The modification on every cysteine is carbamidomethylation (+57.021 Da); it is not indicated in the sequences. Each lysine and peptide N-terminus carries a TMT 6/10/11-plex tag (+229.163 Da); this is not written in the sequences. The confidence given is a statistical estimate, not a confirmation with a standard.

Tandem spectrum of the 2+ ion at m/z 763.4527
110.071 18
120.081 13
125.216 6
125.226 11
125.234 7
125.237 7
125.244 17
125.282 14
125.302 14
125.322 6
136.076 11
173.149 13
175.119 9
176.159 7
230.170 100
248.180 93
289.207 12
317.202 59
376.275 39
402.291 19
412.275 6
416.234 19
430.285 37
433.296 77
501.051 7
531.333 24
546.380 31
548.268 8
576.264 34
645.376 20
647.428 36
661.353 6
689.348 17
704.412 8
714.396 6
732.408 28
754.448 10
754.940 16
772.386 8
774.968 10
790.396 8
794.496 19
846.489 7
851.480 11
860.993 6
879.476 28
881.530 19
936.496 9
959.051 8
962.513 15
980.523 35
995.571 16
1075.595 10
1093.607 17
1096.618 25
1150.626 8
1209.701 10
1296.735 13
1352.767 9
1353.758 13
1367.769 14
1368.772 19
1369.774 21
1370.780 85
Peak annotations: 120.081 is imm F; 230.170 is intact tag; 289.207 is a(1); 317.202 is b(1); 376.275 is y(1); 402.291 is a(2); 412.275 is b(2)-H2O; 430.285 is b(2); 433.296 is y(2); 531.333 is b(3); 546.380 is y(3); 645.376 is b(4); 647.428 is y(4); 704.412 is a(5); 714.396 is b(5)-H2O; 732.408 is b(5); 754.448 is prec-H2O^2; 754.940 is prec-NH3^2; 794.496 is y(5); 851.480 is a(6); 879.476 is b(6); 881.530 is y(6); 962.513 is b(7)-H2O; 980.523 is b(7); 995.571 is y(7); 1075.595 is b(8)-H2O; 1093.607 is b(8); 1096.618 is y(8); 1150.626 is b(9); 1209.701 is y(9)
Likeliest peptide: SITNSFTIGK
P(correct): 99%
Mods: only the fixed ones
Calculated monoisotopic mass: 1524.8917 Da
Intensity explained: 58%
Cleavages seen: 9 of 9
Organism: Gadus morhua
Observed mass: 1524.891 Da

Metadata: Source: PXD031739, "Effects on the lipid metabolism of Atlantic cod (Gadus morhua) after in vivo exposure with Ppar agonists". This sample is of Gadus morhua origin. Experimental condition: material: liver. Proteolysis: trypsin. These are HCD spectra acquired on Q Exactive.